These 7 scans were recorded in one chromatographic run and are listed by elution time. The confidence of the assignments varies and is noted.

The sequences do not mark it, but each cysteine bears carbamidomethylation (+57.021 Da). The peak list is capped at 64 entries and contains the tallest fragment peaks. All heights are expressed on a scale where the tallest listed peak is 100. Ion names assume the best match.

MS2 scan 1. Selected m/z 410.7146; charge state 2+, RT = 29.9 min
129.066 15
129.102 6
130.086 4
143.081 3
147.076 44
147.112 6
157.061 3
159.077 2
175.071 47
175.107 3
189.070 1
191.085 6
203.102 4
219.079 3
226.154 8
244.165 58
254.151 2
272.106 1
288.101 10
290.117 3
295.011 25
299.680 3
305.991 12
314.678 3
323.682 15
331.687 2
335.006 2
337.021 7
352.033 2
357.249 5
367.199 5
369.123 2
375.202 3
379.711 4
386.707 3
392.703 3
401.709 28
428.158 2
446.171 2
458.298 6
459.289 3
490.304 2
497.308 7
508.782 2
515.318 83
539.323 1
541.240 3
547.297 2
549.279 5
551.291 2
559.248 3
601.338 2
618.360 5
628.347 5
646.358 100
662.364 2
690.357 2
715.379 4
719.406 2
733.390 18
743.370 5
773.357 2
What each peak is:
  129.102 y1-H2O
  130.086 y1-NH3
  147.076 a2
  147.112 y1
  157.061 b2-H2O
  159.077 internal-GT
  175.071 b2
  189.070 internal-MG
  191.085 internal-SM-CO
  219.079 internal-SM
  226.154 y2-H2O
  244.165 y2
  272.106 internal-MGT-H2O
  288.101 b3-H2O
  290.117 internal-MGT
  314.678 y6-H2O++
  323.682 y6++
  357.249 y3
  367.199 y7++
  401.709 precursor-H2O++
  446.171 b5-H2O
  458.298 y4
  497.308 y5-H2O
  515.318 y5
  559.248 b6-H2O
  628.347 y6-H2O
  646.358 y6
  715.379 y7-H2O
  733.390 y7
Proposed peptide: SSMGTLPK, 99%
Formula: C34H61N9O12S; Precursor error: -1.7 ppm; From protein: Hydroxymethylglutaryl-CoA lyase, mitochondrial (HMGCL, P35914); Precursor neutral mass: 819.415 Da

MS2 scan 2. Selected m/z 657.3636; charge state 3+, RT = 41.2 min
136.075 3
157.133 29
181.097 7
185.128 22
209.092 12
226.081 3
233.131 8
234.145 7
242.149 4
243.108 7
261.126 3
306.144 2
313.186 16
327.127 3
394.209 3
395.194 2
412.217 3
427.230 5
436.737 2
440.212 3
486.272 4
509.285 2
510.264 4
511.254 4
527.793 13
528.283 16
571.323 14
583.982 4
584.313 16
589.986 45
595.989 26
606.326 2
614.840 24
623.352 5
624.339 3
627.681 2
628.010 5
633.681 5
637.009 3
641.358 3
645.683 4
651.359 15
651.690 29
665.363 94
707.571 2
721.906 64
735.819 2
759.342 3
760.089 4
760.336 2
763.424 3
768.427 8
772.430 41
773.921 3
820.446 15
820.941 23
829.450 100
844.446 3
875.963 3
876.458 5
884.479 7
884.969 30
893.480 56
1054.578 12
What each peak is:
  157.133 a2
  185.128 b2
  242.149 internal-LQ
  243.108 internal-QN
  313.186 b3
  427.230 b4
  436.737 y8++
  486.272 y9++
  510.264 b5-H2O
  511.254 b5-NH3
  571.323 y11++
  595.989 y17+++
  606.326 y12-NH3++
  614.840 y12++
  623.352 b6-H2O
  624.339 b6-NH3
  633.681 y18+++
  641.358 b6
  651.359 precursor-H2O+++
  651.690 precursor-NH3+++
  665.363 y13++
  721.906 y14++
  763.424 y15-H2O++
  772.430 y15++
  820.446 y16-H2O++
  820.941 y16-NH3++
  884.479 y17-H2O++
  884.969 y17-NH3++
  893.480 y17++
Proposed peptide: ALQNTITSGIVSSAQRPAR, 99%
Formula: C82H144N28O28; Precursor error: -0.8 ppm; From protein: Serine protease HTRA2, mitochondrial (HTRA2, O43464); Precursor neutral mass: 1969.069 Da

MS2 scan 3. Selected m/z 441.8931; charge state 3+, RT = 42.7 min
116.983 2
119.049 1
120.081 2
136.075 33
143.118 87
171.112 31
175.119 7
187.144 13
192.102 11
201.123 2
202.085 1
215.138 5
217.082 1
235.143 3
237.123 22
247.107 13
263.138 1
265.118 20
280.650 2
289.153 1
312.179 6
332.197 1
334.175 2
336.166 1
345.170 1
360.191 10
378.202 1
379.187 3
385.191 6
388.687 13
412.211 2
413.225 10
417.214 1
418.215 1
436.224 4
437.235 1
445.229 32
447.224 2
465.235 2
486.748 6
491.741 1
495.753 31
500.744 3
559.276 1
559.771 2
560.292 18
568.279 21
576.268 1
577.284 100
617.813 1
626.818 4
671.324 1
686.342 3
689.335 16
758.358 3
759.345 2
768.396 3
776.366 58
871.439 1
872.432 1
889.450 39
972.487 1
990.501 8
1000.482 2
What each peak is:
  120.081 imm(F)
  136.075 imm(Y)
  143.118 a2
  171.112 b2
  175.119 y1
  187.144 internal-TL-CO
  201.123 internal-LS
  215.138 internal-TL
  217.082 internal-SE
  235.143 internal-VY-CO
  237.123 internal-YT-CO
  247.107 internal-YT-H2O
  263.138 internal-VY
  265.118 internal-YT
  280.650 y4++
  312.179 y2
  334.175 b3
  336.166 y5-H2O++
  345.170 y5++
  360.191 internal-YTL-H2O
  378.202 internal-YTL
  385.191 y9+++
  388.687 y6++
  413.225 y3
  417.214 b4-H2O
  418.215 y10+++
  445.229 y7++
  465.235 internal-YTLS
  486.748 y8-H2O++
  495.753 y8++
  560.292 y4
  568.279 y9-H2O++
  577.284 y9++
  617.813 y10-H2O++
  626.818 y10++
  671.324 y5-H2O
  689.335 y5
  758.358 y6-H2O
  759.345 y6-NH3
  776.366 y6
  871.439 y7-H2O
  872.432 y7-NH3
  889.450 y7
  972.487 y8-H2O
  990.501 y8
Proposed peptide: AVYTLSEFTHR, 99%
Formula: C60H90N16O18; Precursor error: -3.3 ppm; From protein: Protein N-terminal glutamine amidohydrolase (NTAQ1, Q96HA8); Precursor neutral mass: 1322.657 Da

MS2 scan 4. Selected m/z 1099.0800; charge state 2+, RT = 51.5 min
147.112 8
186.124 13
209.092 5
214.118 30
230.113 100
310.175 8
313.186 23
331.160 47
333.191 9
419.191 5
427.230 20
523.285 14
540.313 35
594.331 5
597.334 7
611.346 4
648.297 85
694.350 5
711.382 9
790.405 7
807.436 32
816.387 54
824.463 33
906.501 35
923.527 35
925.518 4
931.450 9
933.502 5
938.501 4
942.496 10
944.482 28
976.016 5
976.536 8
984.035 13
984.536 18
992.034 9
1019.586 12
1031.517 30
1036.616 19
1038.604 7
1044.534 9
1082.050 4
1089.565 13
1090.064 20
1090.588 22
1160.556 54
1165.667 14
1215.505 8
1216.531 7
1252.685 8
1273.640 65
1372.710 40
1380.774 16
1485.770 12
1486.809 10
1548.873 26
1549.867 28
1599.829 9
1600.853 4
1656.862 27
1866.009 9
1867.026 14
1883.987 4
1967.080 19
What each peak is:
  186.124 a2
  214.118 b2
  230.113 y2
  313.186 b3
  331.160 y3
  419.191 internal-PGYT
  427.230 b4
  523.285 b5-NH3
  540.313 b5
  597.334 b6
  648.297 y6
  694.350 b7-NH3
  711.382 b7
  807.436 b8-NH3
  816.387 y8
  824.463 b8
  906.501 b9-NH3
  923.527 b9
  933.502 b18++
  942.496 y18++
  944.482 y9
  984.035 b19++
  984.536 b19++ iso1
  992.034 y19++
  1019.586 b10-NH3
  1031.517 y10
  1036.616 b10
  1090.064 precursor-NH3++
  1160.556 y11
  1165.667 b11
  1252.685 b12
  1273.640 y12
  1372.710 y13
  1380.774 b13
  1548.873 b15
  1549.867 b15 iso1
  1599.829 y15
  1656.862 y16
  1866.009 b18
  1867.026 b18 iso1
  1883.987 y18
  1967.080 b19
Proposed peptide: NVVNLGNLVIESKPAPGYTPN picked at isotope +1, 90%
Formula: C98H158N26O31; From protein: E3 ubiquitin-protein ligase TRIM33 (TRIM33, Q9UPN9); Precursor neutral mass: 2196.145 Da (M+1 peak)

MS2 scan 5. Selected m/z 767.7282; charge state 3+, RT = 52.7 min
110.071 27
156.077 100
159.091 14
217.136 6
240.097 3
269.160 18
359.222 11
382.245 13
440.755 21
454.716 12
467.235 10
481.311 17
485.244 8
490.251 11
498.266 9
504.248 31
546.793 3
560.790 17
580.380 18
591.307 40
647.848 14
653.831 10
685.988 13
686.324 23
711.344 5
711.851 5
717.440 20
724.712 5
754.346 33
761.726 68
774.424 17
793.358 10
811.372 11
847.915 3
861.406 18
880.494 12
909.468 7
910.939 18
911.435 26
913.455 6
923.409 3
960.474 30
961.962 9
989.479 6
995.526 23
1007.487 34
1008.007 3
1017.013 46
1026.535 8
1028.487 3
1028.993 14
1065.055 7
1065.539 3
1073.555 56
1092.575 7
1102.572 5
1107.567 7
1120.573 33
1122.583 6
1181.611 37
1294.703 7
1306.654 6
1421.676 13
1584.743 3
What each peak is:
  110.071 imm(H)
  156.077 y1
  159.091 imm(W)
  240.097 b2-H2O
  269.160 y2
  359.222 y6++
  382.245 y3
  440.755 y7++
  454.716 b9++
  467.235 b4-H2O
  481.311 y4
  485.244 b4
  498.266 y8++
  504.248 b10++
  560.790 b11++
  580.380 y5
  591.307 y9++
  647.848 y10++
  653.831 b12++
  711.344 b13++
  711.851 b13++ iso1
  717.440 y6
  724.712 y19+++
  754.346 b7
  761.726 precursor-H2O+++
  774.424 y13++
  793.358 b8-H2O
  811.372 b8
  861.406 b15++
  880.494 y7
  910.939 b16++
  911.435 b16++ iso1
  960.474 b17++
  989.479 b10-H2O
  995.526 y8
  1007.487 b10
  1008.007 b18-H2O++
  1017.013 b18++
  1065.055 b19-NH3++
  1073.555 b19++
  1092.575 a11
  1102.572 b11-H2O
  1120.573 b11
  1181.611 y9
  1294.703 y10
  1306.654 b12
  1421.676 b13
  1584.743 b14
Proposed peptide: Q(deam)QARPGDGPVIWDYHVVLLH, 65%; QQ(deam)ARPGDGPVIWDYHVVLLH, 30%
From protein: Protein N-terminal glutamine amidohydrolase (NTAQ1, Q96HA8); Precursor neutral mass: 2300.163 Da

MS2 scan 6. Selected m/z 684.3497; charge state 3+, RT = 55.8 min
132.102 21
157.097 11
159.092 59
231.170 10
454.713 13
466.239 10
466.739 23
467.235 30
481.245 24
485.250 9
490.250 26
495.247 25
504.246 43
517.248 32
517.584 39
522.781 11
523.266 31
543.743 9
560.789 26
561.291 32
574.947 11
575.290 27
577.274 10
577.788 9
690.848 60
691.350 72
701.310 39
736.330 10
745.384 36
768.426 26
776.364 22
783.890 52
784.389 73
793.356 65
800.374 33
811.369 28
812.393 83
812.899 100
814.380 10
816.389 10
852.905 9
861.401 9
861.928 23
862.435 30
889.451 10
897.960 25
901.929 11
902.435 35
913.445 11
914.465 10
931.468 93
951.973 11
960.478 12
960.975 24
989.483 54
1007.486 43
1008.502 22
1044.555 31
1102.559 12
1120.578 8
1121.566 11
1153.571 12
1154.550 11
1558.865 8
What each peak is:
  132.102 y1
  159.092 imm(W)
  231.170 y2
  454.713 b9++
  466.239 y7++
  467.235 b4-H2O
  485.250 b4
  495.247 b10-H2O++
  504.246 b10++
  522.781 y8++
  560.789 b11++
  561.291 b11++ iso1
  736.330 b7-H2O
  745.384 y6
  783.890 y14++
  784.389 y14++ iso1
  793.356 b8-H2O
  811.369 b8
  852.905 b15-NH3++
  861.401 b15++
  901.929 b16-H2O++
  902.435 b16-NH3++
  913.445 y7-H2O
  931.468 y7
  951.973 b17-NH3++
  960.478 b17++
  960.975 b17++ iso1
  989.483 b10-H2O
  1007.486 b10
  1044.555 y8
  1102.559 b11-H2O
  1120.578 b11
Proposed peptide: Q(deam)QARPGDGPVIWDYHVVL, 85%; QQ(deam)ARPGDGPVIWDYHVVL, 10%
Formula: C94H139N25O27; Precursor error: +0.0 ppm; From protein: Protein N-terminal glutamine amidohydrolase (NTAQ1, Q96HA8); Precursor neutral mass: 2050.027 Da

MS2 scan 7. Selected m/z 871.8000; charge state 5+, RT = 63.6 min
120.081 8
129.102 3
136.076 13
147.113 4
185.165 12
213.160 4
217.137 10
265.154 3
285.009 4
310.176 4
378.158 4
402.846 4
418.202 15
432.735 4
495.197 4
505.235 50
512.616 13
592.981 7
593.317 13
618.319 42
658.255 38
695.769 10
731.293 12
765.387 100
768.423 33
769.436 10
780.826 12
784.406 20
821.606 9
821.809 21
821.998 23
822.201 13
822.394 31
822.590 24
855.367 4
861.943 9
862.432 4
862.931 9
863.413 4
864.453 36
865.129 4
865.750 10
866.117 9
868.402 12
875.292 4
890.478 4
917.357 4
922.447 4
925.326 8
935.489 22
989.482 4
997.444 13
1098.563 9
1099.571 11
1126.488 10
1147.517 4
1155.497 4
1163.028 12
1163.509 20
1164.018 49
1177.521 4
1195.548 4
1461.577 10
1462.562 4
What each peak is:
  120.081 imm(F)
  136.076 imm(Y)
  418.202 y3
  432.735 y7++
  495.197 internal-NHDQ
  505.235 y4
  618.319 y5
  765.387 y6
  864.453 y7
  868.402 precursor-NH3^5
  935.489 y8
  1098.563 y9
  1099.571 y9 iso1
  1126.488 y18-H2O++
Proposed peptide: (ac)-YCEENIWKLCEYIKNHDQYPLEECYAVFISNER, 60%
Precursor neutral mass: 4353.964 Da

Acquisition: Source organism: Homo sapiens. Ion dissociation was performed by HCD.